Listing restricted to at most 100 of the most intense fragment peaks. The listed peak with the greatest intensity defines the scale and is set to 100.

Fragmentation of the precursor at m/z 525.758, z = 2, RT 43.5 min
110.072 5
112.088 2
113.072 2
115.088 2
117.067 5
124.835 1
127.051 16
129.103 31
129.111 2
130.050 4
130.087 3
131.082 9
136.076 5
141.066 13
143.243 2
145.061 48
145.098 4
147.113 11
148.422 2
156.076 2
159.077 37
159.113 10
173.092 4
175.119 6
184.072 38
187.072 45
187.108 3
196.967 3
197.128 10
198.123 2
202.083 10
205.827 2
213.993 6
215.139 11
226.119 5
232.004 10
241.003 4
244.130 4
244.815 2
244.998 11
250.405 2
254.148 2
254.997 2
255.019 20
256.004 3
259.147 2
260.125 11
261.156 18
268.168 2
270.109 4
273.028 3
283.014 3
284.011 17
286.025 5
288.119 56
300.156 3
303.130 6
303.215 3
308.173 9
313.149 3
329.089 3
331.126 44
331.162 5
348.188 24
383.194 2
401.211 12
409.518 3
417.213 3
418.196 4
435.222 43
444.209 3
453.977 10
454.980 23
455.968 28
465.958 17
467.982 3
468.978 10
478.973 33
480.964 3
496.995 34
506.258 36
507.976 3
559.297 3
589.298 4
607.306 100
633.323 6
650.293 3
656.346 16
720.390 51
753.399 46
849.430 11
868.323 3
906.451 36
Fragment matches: 117.07 is a1; 129.10 is y1-H2O; 130.09 is y1-NH3; 131.08 is AS-CO internal; 141.07 is AS-H2O internal; 145.06 is b1; 145.10 is TA-CO internal; 147.11 is y1; 159.08 is AS internal; 173.09 is TA internal; 184.07 is b2-H2O; 187.07 is GE internal; 197.13 is IT-H2O internal; 202.08 is b2; 215.14 is IT internal; 244.13 is y2-NH3; 260.13 is TAS internal; 261.16 is y2; 300.16 is GEI internal; 303.13 is a3; 331.13 is b3; 331.16 is y3-NH3; 348.19 is y3; 417.21 is y4-H2O; 418.20 is y4-NH3; 435.22 is y4; 444.21 is b4; 506.26 is y5; 589.30 is y6-H2O; 607.31 is y6; 720.39 is y7; 849.43 is y8; 906.45 is y9
Matches:
* [Carbamyl]-TGEITASSNK (very high)
Modifications: carbamylation on the N-terminus
Chemical formula: C41H71N13O19
Calculated monoisotopic mass: 1049.4989 Da
Share of listed intensity explained: 58%
Protein: Nuclear protein localization protein 4 homolog (NPLOC4, Q8TAT6)
Residues: 53-62
Observed mass: 1049.501 Da
Residues the ladder does not order: none

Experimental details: Species: Homo sapiens. Recorded for this sample: strain: HEK293T; material: cells; method: Q Exactive, data-dependent MS/MS. Cleaved with trypsin. Peptide fragmentation: HCD.